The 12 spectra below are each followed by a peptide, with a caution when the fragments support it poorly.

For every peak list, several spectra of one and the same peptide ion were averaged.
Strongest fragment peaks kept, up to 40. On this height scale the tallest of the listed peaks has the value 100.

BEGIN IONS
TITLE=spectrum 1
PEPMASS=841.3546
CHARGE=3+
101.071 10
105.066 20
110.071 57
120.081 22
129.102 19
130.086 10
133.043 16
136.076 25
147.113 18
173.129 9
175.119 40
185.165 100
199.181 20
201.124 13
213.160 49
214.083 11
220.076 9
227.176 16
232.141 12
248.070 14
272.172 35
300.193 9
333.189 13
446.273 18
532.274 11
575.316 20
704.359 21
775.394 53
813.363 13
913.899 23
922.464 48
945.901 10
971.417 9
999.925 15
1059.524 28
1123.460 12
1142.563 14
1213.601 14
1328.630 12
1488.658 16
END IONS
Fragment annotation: y1 +R = 175.12, y2 +G = 232.14, y3 +T = 333.19, y4 +L = 446.27, y5 +E = 575.32, y6 +E = 704.36, y7 +A = 775.39, y8 +F = 922.46, y9 +H = 1059.52, y17++ = 945.90, b2 +VL = 213.16, b3 +S = 300.19, y10-CH4SO = 1142.56, y11-CH4SO = 1213.60, y12-CH4SO = 1328.63, y13-CH4SO = 1488.66, y17-CH4SO++ = 913.90, a2 = 185.17, int LS-CO = 173.13, int LS = 201.12, int SC[Carbamidomethyl]-CO = 220.08, int SC[Carbamidomethyl] = 248.07, immonium H = 110.07, immonium F = 120.08, immonium C(cam) = 133.04
Candidate peptides:
1) VLSC[Carbamidomethyl]GN[Deamidated]GGSHC[Carbamidomethyl]DAM[Oxidation]HFAEELTGR 0.99
Molecular formula: C101H156N32O38S3; Matched intensity: 72%; Cleavages seen: 12 of 22; Protein match: Phosphoheptose isomerase (gmhA, P63224)

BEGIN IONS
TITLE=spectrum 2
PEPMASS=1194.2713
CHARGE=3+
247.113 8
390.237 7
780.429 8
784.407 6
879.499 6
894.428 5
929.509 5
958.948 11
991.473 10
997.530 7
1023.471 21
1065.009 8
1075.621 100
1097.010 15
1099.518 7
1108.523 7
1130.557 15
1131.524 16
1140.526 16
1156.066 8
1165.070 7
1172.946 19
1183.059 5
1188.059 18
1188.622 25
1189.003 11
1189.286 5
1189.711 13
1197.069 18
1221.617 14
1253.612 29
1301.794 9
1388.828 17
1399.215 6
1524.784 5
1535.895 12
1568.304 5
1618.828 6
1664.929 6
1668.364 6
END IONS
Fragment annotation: y3 +KDK = 390.24, y6 +NYL = 780.43, y7 +V = 879.50, y9 +PV = 1075.62, y11 +LL = 1301.79, y12 +S = 1388.83, y13 +F = 1535.90, y14 +E = 1664.93, y24++ = 1399.22, b2 +VM[Oxidation] = 247.11, b7 = 784.41, b9 +GR = 997.53, b16++ = 894.43, b17++ +E = 958.95, b18++ +E = 1023.47, b19++ +F = 1097.01, b20++ +S = 1140.53, b21++ +L = 1197.07, b22++ +L = 1253.61, b20-H2O++ = 1131.52, b21-H2O++ = 1188.06, prec-CH4SO+++ = 1172.95
Candidate peptides:
1) VM[Oxidation]VTSHLGRPTEGEYNEEFSLLPVVNYLKDK 0.90
Molecular formula: C160H250N40O51S; Matched intensity: 69%; Cleavages seen: 13 of 30; Protein match: Phosphoglycerate kinase (pgk, P0A799)

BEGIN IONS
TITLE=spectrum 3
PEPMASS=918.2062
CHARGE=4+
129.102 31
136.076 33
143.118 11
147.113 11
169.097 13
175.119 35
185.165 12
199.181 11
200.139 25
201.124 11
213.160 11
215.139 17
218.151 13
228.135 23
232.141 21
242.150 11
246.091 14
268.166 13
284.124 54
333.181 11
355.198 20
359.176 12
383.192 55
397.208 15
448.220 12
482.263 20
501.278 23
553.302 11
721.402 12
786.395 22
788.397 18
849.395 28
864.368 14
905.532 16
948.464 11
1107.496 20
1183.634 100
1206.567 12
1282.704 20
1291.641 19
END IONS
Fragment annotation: y1 +R = 175.12, y3 +SA = 333.18, y8 = 864.37, y30+++ = 1107.50, b2 +VL = 213.16, b23++ = 1282.70, b11-H2O = 1291.64, a2 = 185.17, immonium Y = 136.08
Candidate peptides:
1) VLHSAWLN[Deamidated]SHYQTGLKN[Deamidated]LLDTAVLEGTDEESAR 0.60
2) none of these 0.40

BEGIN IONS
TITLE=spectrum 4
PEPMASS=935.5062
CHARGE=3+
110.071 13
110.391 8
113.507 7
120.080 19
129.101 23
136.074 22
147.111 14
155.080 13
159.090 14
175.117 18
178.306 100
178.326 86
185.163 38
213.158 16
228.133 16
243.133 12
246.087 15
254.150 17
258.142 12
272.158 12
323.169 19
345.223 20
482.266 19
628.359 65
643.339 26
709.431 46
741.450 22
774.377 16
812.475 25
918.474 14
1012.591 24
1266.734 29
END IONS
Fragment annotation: y1 +K = 147.11, y6 = 628.36, y7 +L = 741.45, y8 +A = 812.48, y10 +SI = 1012.59, b2 +VL = 213.16, y1-H2O = 129.10, y2-H2O = 258.14, a2 = 185.16, int PGV = 254.15, int SIA = 272.16
Candidate peptides:
1) VLNN[Deamidated]GDLGENKGVN[Deamidated]LPGVSIALPALAEK 0.20
2) VLNN[Deamidated]GDLGEN[Deamidated]KGVNLPGVSIALPALAEK 0.15
3) VLN[Deamidated]N[Deamidated]GDLGENKGVNLPGVSIALPALAEK 0.15
4) none of these 0.50

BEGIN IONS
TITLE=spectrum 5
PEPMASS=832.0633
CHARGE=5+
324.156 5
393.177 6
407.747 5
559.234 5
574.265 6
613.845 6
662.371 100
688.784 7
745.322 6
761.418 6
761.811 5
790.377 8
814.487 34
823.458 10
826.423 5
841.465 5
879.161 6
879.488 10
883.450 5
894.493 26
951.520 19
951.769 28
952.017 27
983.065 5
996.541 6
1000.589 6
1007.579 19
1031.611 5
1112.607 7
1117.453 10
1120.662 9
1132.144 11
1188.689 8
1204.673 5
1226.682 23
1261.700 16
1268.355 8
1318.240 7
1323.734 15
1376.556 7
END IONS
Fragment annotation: y7 = 814.49, y7++ = 407.75, y9 +SV = 1000.59, y11 +PE = 1226.68, y11++ = 613.85, y12 +P = 1323.73, y12++ = 662.37, y14++ +PT = 761.42, b6 = 574.27, b22++ = 1112.61, b24++ +LA = 1204.67, b25++ +N = 1261.70, b25+++ = 841.47, b26++ +L = 1318.24, b26+++ = 879.16, int PPE = 324.16, b26+++ iso1 = 879.49
Candidate peptides:
1) VC[Carbamidomethyl]SGGIVGLGETVKDRAGLLLQLANLPTPPESVPINMLVK 0.60
2) none of these 0.40

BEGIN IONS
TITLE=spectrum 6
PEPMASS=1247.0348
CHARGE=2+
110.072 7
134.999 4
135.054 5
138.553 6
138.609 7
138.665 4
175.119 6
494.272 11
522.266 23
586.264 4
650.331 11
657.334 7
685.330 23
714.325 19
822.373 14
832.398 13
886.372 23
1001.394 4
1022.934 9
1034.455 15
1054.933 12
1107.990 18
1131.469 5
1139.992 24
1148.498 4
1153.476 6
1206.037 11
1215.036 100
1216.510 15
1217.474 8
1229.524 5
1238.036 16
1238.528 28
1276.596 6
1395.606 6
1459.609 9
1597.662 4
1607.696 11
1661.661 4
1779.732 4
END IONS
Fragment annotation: y1 +R = 175.12, y4 +TYM[Oxidation] = 586.26, y5 +Q = 714.33, y7 +GD = 886.37, y8 +D = 1001.39, y10 +SE = 1217.47, y12 +NK = 1459.61, y14 +SD = 1661.66, y17++ +HYF = 1054.93, y19++ +GL = 1139.99, b5 = 522.27, b6 +Y = 685.33, b7 +F = 832.40, b9 +SD = 1034.46, b10 +N = 1148.50, b11 +K = 1276.60, b14 +SED = 1607.70, b16 +GD = 1779.73, y5-CH4SO = 650.33, y7-CH4SO = 822.37, y10-CH4SO = 1153.48, y12-CH4SO = 1395.61, y14-CH4SO = 1597.66, y17-CH4SO++ = 1022.93, y19-CH4SO++ = 1107.99, b10-NH3 = 1131.47, a5 = 494.27, a6 = 657.33, prec-CH4SO++ = 1215.04, prec-H2O++ = 1238.04, prec-NH3++ = 1238.53, immonium H = 110.07
Candidate peptides:
1) VDGLHYFSDNKSEDGDQTYM[Oxidation]R 0.99
Molecular formula: C105H153N29O40S; Matched intensity: 89%; Cleavages seen: 13 of 20

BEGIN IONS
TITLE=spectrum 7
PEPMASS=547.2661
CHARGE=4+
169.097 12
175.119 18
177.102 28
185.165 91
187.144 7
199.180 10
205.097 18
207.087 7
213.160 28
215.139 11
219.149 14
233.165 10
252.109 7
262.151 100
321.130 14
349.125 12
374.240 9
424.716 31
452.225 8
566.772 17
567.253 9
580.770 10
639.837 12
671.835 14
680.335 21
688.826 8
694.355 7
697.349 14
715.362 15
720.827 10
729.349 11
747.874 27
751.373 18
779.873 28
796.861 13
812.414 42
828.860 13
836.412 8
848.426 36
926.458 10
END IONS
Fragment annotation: y1 +R = 175.12, y6 = 694.36, y13++ = 720.83, y15++ +TD = 828.86, b2 +VL = 213.16, y13-H3PO4++ = 671.84, y13-CH4SO++ = 688.83, y14-H3PO4++ = 729.35, y15-H3PO4++ = 779.87, y15-CH4SO++ = 796.86, y16-H3PO4++ = 836.41, a2 = 185.17
Candidate peptides:
1) VLGFITDAGGRTS[Phospho]HTSIM[Oxidation]AR 0.45
2) VLGFITDAGGRT[Phospho]SHTSIM[Oxidation]AR 0.30
3) VLGFITDAGGRTSHTS[Phospho]IM[Oxidation]AR 0.10
4) VLGFITDAGGRTSHT[Phospho]SIM[Oxidation]AR 0.05
Protein match: Phosphoenolpyruvate-protein phosphotransferase (ptsI, P08839)

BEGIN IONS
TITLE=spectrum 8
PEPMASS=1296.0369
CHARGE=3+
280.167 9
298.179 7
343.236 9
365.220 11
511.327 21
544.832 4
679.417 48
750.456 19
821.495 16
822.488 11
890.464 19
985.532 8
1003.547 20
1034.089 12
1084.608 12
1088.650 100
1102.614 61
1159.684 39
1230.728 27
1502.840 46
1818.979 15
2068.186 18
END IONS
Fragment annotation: y3 +PVK = 343.24, y5 +PA = 511.33, y7 +PA = 679.42, y8 +A = 750.46, y9 +A = 821.50, y12 +PAV = 1088.65, y12++ = 544.83, y13 +A = 1159.68, y14 +A = 1230.73, b9 = 890.46, b10 +L = 1003.55, b11 +V = 1102.61, b19 = 1818.98, b10-H2O = 985.53, b11-H2O = 1084.61, int PVT-H2O = 280.17, int PVT = 298.18, int PAPV = 365.22, y9 iso1 = 822.49
Candidate peptides:
1) VKTNSSSSVLVGPLFGSSAPAPVTVGN[Deamidated]TAAPAVAAPAPAPVK 0.90
Molecular formula: C174H285N45O55; Matched intensity: 86%; Cleavages seen: 12 of 41; Protein match: Maltose operon periplasmic protein (malM, P03841)

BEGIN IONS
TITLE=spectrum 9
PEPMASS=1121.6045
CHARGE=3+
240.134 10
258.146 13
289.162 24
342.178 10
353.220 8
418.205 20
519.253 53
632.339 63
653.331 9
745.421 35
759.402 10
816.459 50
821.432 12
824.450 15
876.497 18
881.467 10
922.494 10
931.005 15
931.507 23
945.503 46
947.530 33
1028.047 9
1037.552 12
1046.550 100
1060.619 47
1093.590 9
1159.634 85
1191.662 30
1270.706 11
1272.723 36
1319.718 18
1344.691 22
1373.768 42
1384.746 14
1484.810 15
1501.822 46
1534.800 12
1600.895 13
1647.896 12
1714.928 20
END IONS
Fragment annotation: y2 +NR = 289.16, y3 +E = 418.21, y4 +T = 519.25, y5 +L = 632.34, y6 +I = 745.42, y7 +A = 816.46, y8 +E = 945.50, y9 +T = 1046.55, y10 +L = 1159.63, y11 +L = 1272.72, y12 +T = 1373.77, y13 +Q = 1501.82, y14 +V = 1600.90, b3 +VGT = 258.15, b9 = 876.50, b10 +A = 947.53, b11 +L = 1060.62, b12 +M = 1191.66, b13 +Q = 1319.72, b15 +TN = 1534.80, b16 +I = 1647.90, b16++ = 824.45, y13-NH3 = 1484.81, b3-H2O = 240.13, b4-H2O = 353.22, b18-H2O++ = 922.49, b21-H2O++ = 1093.59
Candidate peptides:
1) VGTLPSHLAALMQTNIN[Deamidated]VQTLLTEAILTENR 0.80
2) VGTLPSHLAALMQTN[Deamidated]INVQTLLTEAILTENR 0.20
Protein match: Alpha-galactosidase (melA, P06720)

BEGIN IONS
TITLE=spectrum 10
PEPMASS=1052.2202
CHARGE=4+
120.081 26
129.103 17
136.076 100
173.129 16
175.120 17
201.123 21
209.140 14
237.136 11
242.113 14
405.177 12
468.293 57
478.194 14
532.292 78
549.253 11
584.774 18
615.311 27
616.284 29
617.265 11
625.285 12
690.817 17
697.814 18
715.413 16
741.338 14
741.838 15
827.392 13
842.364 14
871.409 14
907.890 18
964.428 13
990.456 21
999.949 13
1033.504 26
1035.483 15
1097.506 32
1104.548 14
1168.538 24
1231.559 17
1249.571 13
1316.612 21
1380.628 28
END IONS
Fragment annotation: y1 +R = 175.12, y4 +PLM[Oxidation] = 532.29, y7 +SHD = 871.41, y9 +PE = 1097.51, y9++ = 549.25, y10 +A = 1168.54, y10++ = 584.77, y12 +PD = 1380.63, y12++ = 690.82, y13++ +T = 741.34, y15++ +SD = 842.36, y16++ +M = 907.89, y17++ +L = 964.43, y18++ +A = 999.95, y19++ +A = 1035.48, b2 +VT = 201.12, b6 = 615.31, b8 +PD = 827.39, b9 +Y = 990.46, b12 +TGT = 1249.57, b12++ = 625.29, y4-CH4SO = 468.29, y9-CH4SO = 1033.50, y10-CH4SO = 1104.55, y12-CH4SO = 1316.61, b12-H2O = 1231.56, b12-H2O++ = 616.28, b13-H2O++ = 697.81, a2 = 173.13, int DFAA = 405.18, immonium F = 120.08, immonium Y = 136.08, y13++ iso1 = 741.84
Candidate peptides:
1) VTGDKNPDYTGTYVFTN[Deamidated]DFAALMSDTPDAPESHDPLM[Oxidation]R 0.90
Molecular formula: C182H269N45O66S2; Matched intensity: 89%; Cleavages seen: 17 of 37; Protein match: Galactose-1-phosphate uridylyltransferase (galT, P09148)

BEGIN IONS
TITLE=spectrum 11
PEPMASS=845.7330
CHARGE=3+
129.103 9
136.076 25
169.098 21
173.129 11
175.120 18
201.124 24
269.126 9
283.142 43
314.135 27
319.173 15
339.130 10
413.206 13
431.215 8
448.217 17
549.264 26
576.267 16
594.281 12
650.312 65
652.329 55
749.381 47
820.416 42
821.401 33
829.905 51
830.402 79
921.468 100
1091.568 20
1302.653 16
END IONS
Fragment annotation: y1 +R = 175.12, y3 +SG = 319.17, y4 +E = 448.22, y5 +T = 549.26, y6 +T = 650.31, y7 +V = 749.38, y8 +A = 820.42, y9 +T = 921.47, y11 +GI = 1091.57, y13++ +PN[Deamidated] = 652.33, y17++ = 830.40, b2 +VT = 201.12, b4 +ET = 431.22, b5 +Y = 594.28, b4-H2O = 413.21, b5-H2O = 576.27, a2 = 173.13, int PA = 169.10, int PAN = 283.14, immonium Y = 136.08
Candidate peptides:
1) VTETYPANPN[Deamidated]GSPN[Deamidated]GITAVTTESGR 0.80
2) VTETYPAN[Deamidated]PNGSPN[Deamidated]GITAVTTESGR 0.15
Protein match: Phosphoribosylformylglycinamidine synthase (purL, P15254)

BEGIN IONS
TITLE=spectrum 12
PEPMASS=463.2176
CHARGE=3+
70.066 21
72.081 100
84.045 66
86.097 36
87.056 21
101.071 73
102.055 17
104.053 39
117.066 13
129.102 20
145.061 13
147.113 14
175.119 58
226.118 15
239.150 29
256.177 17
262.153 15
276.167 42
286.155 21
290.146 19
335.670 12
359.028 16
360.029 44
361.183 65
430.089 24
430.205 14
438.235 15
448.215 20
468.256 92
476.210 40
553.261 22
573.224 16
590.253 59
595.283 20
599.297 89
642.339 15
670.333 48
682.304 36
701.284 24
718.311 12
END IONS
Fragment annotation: y1 +R = 175.12, y2 +D = 290.15, y3 +A = 361.18, y4 +N[Deamidated] = 476.21, y5 +N = 590.25, y6 +Q = 718.31, b2 +VR = 256.18, b4 +PD = 468.26, b5 +M = 599.30, b6 +A = 670.33, b6++ = 335.67, y5-NH3 = 573.22, y6-NH3 = 701.28, b2-NH3 = 239.15, b4-NH3++ = 226.12, a6 = 642.34, immonium P = 70.07, immonium V = 72.08, immonium Q-NH3 = 84.05, immonium N = 87.06, immonium Q = 101.07, immonium M = 104.05
Candidate peptides:
1) VRPDMAQNN[Deamidated]ADR 0.98
Molecular formula: C54H90N20O21S; Matched intensity: 70%; Cleavages seen: 9 of 11; Protein match: Antigen 43 (flu, P39180)

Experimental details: Derived from Escherichia coli. Spectra were acquired by HCD fragmentation.